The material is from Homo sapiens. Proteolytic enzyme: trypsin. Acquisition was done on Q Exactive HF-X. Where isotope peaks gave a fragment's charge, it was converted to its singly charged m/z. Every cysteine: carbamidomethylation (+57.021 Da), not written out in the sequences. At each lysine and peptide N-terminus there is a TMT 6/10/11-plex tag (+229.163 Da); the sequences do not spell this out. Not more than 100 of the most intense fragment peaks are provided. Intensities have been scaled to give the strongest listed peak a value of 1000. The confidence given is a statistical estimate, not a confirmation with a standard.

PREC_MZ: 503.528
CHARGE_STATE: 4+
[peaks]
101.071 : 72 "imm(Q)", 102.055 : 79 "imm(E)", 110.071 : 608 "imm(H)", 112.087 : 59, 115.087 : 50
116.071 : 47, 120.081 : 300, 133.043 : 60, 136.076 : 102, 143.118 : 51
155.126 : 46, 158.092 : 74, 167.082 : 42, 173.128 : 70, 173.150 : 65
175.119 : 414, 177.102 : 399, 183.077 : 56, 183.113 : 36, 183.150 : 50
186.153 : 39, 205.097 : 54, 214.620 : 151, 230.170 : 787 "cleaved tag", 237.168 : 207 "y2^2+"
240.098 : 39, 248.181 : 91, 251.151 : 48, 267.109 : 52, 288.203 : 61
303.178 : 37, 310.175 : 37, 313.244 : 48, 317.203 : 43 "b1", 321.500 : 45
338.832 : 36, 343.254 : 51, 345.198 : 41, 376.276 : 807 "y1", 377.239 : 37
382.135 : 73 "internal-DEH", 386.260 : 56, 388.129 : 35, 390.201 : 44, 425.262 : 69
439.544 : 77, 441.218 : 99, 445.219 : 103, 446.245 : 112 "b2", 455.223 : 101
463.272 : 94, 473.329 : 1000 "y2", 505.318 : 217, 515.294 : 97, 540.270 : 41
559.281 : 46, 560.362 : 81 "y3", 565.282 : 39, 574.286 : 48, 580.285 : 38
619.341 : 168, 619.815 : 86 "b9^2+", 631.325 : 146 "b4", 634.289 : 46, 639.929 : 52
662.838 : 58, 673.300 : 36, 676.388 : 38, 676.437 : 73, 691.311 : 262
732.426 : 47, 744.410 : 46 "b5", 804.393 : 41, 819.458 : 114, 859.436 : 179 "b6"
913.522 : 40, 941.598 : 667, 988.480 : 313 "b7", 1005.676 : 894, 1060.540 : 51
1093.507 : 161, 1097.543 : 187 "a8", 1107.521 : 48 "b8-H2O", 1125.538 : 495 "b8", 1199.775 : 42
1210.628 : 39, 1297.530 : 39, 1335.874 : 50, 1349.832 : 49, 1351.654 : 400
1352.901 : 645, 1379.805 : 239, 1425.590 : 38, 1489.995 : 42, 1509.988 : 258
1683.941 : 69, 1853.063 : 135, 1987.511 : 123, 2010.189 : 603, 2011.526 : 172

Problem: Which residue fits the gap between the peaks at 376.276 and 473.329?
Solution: Gap of 97.053 observed, consistent with residue mass 97.053 for proline (P).

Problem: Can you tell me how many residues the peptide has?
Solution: It has 14 residues.

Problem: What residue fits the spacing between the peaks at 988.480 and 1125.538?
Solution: The observed gap, 137.058, agrees with the residue mass of histidine (H), 137.059.

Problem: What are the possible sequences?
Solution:
* SEQGLDEHINVSPK (almost certain)

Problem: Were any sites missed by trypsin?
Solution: No missed sites.